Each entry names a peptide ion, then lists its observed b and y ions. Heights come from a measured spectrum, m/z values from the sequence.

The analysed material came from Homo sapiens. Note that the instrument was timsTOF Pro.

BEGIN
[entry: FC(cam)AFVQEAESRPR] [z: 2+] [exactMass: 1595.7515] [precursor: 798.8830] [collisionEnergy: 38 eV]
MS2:
#1 272.172 = 30 y(2)
#2 308.106 = 30 b(2)
#3 379.143 = 40 b(3)
#4 515.305 = 100 y(4)
#5 526.212 = 35 b(4)
#6 644.347 = 17 y(5)
#7 715.385 = 31 y(6)
END

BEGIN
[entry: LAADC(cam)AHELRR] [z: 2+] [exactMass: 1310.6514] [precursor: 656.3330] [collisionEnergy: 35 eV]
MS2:
#1 371.193 = 100 b(4)
#2 531.223 = 39 b(5)
#3 739.319 = 74 b(7)
#4 868.362 = 57 b(8)
#5 981.446 = 62 b(9)
#6 1137.547 = 38 b(10)
END

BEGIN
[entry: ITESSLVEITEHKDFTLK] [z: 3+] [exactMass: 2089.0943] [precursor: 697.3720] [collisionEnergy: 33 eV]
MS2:
#1 312.174 = 26 y(5)(2+)
#2 431.214 = 26 b(4)
#3 508.313 = 62 y(4)
#4 518.246 = 16 b(5)
#5 623.340 = 30 y(5)
#6 631.330 = 15 b(6)
#7 680.859 = 66 y(11)(2+)
#8 730.398 = 31 b(7)
#9 751.435 = 40 y(6)
#10 786.935 = 56 y(13)(2+)
#11 830.451 = 12 y(14)(2+)
#12 859.441 = 12 b(8)
#13 873.967 = 100 y(15)(2+)
#14 888.494 = 16 y(7)
#15 938.489 = 54 y(16)(2+)
#16 989.012 = 86 y(17)(2+)
#17 1017.536 = 55 y(8)
#18 1118.584 = 40 y(9)
#19 1231.668 = 29 y(10)
#20 1360.711 = 12 y(11)
END

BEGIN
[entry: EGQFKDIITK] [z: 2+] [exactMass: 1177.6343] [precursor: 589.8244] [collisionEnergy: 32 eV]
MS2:
#1 248.160 = 100 y(2)
#2 315.130 = 22 b(3)
#3 361.245 = 23 y(3)
#4 462.198 = 23 b(4)
#5 474.329 = 63 y(4)
#6 589.356 = 82 y(5)
#7 590.293 = 80 b(5)
#8 705.320 = 50 b(6)
#9 717.451 = 59 y(6)
#10 818.404 = 62 b(7)
#11 864.519 = 54 y(7)
#12 931.488 = 40 b(8)
#13 992.578 = 13 y(8)
#14 1032.536 = 23 b(9)
END

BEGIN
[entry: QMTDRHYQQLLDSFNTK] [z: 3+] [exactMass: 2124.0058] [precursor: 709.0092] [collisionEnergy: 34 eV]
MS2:
#1 385.174 = 41 b(6)(2+)
#2 469.253 = 30 y(8)(2+)
#3 530.735 = 81 b(8)(2+)
#4 533.282 = 84 y(9)(2+)
#5 594.764 = 62 b(9)(2+)
#6 597.312 = 55 y(10)(2+)
#7 651.306 = 47 b(10)(2+)
#8 678.843 = 35 y(11)(2+)
#9 711.331 = 55 y(6)
#10 769.341 = 28 b(6)
#11 882.412 = 34 b(14)(2+)
#12 937.499 = 100 y(8)
#13 989.957 = 40 b(16)(2+)
#14 998.981 = 44 y(16)(2+)
#15 1060.463 = 13 b(8)
#16 1065.557 = 11 y(9)
#17 1188.521 = 10 b(9)
#18 1356.679 = 10 y(11)
END

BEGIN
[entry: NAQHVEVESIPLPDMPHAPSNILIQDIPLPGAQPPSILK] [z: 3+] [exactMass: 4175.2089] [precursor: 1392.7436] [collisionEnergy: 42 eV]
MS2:
#1 373.281 = 90 y(3)
#2 451.205 = 20 b(4)
#3 557.366 = 100 y(5)
#4 654.419 = 96 y(6)
#5 679.316 = 24 b(6)
#6 947.959 = 20 b(17)(2+)
#7 1007.588 = 78 y(10)
#8 1107.543 = 47 b(10)
#9 1217.725 = 45 y(12)
#10 1245.626 = 51 b(23)(2+)
END

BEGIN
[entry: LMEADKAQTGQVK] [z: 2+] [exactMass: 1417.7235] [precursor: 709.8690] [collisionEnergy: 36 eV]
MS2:
#1 245.132 = 84 b(2)
#2 246.181 = 17 y(2)
#3 374.174 = 100 b(3)
#4 431.261 = 16 y(4)
#5 445.212 = 39 b(4)
#6 532.309 = 59 y(5)
#7 560.238 = 36 b(5)
#8 660.367 = 42 y(6)
#9 688.333 = 47 b(6)
#10 731.405 = 50 y(7)
#11 759.371 = 36 b(7)
#12 859.500 = 43 y(8)
#13 887.429 = 55 b(8)
#14 974.527 = 13 y(9)
#15 988.477 = 51 b(9)
#16 1045.498 = 13 b(10)
#17 1045.564 = 13 y(10)
#18 1173.557 = 13 b(11)
#19 1174.606 = 57 y(11)
#20 1305.647 = 28 y(12)
END

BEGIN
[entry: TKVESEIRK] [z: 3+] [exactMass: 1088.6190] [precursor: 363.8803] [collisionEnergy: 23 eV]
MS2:
#1 230.150 = 38 b(2)
#2 303.214 = 41 y(2)
#3 329.218 = 33 b(3)
#4 416.298 = 100 y(3)
#5 458.261 = 48 b(4)
#6 472.264 = 58 b(8)(2+)
#7 545.293 = 36 b(5)
#8 545.341 = 92 y(4)
#9 632.373 = 88 y(5)
#10 761.415 = 42 y(6)
#11 860.484 = 16 y(7)
END

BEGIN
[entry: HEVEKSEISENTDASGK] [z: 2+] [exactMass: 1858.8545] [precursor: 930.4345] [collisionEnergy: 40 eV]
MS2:
#1 267.109 = 100 b(2)
#2 291.166 = 65 y(3)
#3 362.203 = 82 y(4)
#4 366.177 = 43 b(3)
#5 477.230 = 56 y(5)
#6 495.220 = 32 b(4)
#7 578.278 = 69 y(6)
#8 623.315 = 47 b(5)
#9 692.321 = 32 y(7)
#10 710.347 = 44 b(6)
#11 821.364 = 66 y(8)
#12 839.389 = 57 b(7)
#13 908.396 = 60 y(9)
#14 952.473 = 74 b(8)
#15 1021.480 = 16 y(10)
#16 1150.522 = 15 y(11)
#17 1168.548 = 16 b(10)
#18 1237.554 = 32 y(12)
#19 1365.649 = 50 y(13)
#20 1494.692 = 91 y(14)
END

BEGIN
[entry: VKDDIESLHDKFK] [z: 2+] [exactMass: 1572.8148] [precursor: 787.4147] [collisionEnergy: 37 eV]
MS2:
#1 228.171 = 100 b(2)
#2 294.181 = 45 y(2)
#3 343.198 = 46 b(3)
#4 422.276 = 56 y(3)
#5 458.225 = 58 b(4)
#6 537.303 = 38 y(4)
#7 571.309 = 81 b(5)
#8 674.362 = 8 y(5)
#9 700.351 = 18 b(6)
#10 787.383 = 32 b(7)
#11 787.446 = 70 y(6)
#12 874.478 = 17 y(7)
#13 900.467 = 8 b(8)
#14 1003.521 = 43 y(8)
#15 1037.526 = 22 b(9)
#16 1116.605 = 8 y(9)
#17 1152.553 = 66 b(10)
#18 1231.632 = 17 y(10)
#19 1280.648 = 8 b(11)
#20 1346.659 = 32 y(11)
END

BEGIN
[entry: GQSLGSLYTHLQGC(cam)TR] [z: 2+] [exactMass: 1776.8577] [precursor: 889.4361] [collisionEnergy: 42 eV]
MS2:
#1 273.119 = 39 b(3)
#2 276.167 = 32 y(2)
#3 386.203 = 62 b(4)
#4 436.197 = 64 y(3)
#5 443.225 = 47 b(5)
#6 493.219 = 70 y(4)
#7 530.257 = 66 b(6)
#8 621.277 = 100 y(5)
#9 643.341 = 15 b(7)
#10 734.361 = 65 y(6)
#11 871.420 = 51 y(7)
#12 907.452 = 32 b(9)
#13 972.468 = 39 y(8)
#14 1044.511 = 74 b(10)
#15 1135.531 = 41 y(9)
#16 1157.595 = 55 b(11)
#17 1248.615 = 55 y(10)
#18 1285.654 = 35 b(12)
#19 1335.647 = 14 y(11)
#20 1392.669 = 57 y(12)
#21 1505.753 = 55 y(13)
END

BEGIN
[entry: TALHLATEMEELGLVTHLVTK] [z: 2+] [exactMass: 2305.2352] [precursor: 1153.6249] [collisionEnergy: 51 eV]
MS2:
#1 423.235 = 42 b(4)
#2 460.313 = 53 y(4)
#3 536.319 = 67 b(5)
#4 597.372 = 24 y(5)
#5 607.356 = 51 b(6)
#6 698.420 = 78 y(6)
#7 708.404 = 42 b(7)
#8 837.446 = 56 b(8)
#9 1097.530 = 44 b(10)
#10 1339.656 = 100 b(12)
END

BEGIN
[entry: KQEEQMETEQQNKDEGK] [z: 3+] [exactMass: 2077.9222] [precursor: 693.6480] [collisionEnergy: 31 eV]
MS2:
#1 204.134 = 100 y(2)
#2 333.177 = 62 y(3)
#3 538.254 = 86 y(9)(2+)
#4 576.299 = 30 y(5)
#5 643.305 = 65 b(5)
#6 690.342 = 75 y(6)
#7 774.345 = 25 b(6)
#8 847.370 = 58 y(14)(2+)
#9 873.884 = 78 b(14)(2+)
#10 903.388 = 35 b(7)
#11 975.921 = 38 y(16)(2+)
END